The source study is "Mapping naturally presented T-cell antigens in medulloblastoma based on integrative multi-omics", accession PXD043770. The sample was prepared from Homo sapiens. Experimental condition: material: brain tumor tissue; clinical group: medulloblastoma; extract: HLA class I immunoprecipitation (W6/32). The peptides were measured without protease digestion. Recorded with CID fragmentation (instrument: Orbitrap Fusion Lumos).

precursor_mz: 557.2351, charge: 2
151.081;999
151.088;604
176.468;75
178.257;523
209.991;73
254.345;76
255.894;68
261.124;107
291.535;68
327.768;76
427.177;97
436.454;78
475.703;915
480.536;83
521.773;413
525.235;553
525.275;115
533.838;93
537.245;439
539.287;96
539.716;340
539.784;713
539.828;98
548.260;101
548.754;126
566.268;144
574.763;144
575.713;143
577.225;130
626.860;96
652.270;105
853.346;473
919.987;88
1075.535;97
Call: YPSNDSRQM[+15.9949] (prob. 0.99)
Formula: C44H68N14O18S | Monoisotopic mass: 1112.4557 Da | Error: -0.0 ppm | Bond coverage: 4 of 8 | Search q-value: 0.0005 | Order not fixed by the main ion series: S3-N4, S6-M9
What each peak is:
  537.25 y4
  652.27 y5
  853.35 y7
  427.18 y7 2+
  475.70 y8 2+
  261.12 b2
  577.23 b5
  525.24 parent-CH4SO 2+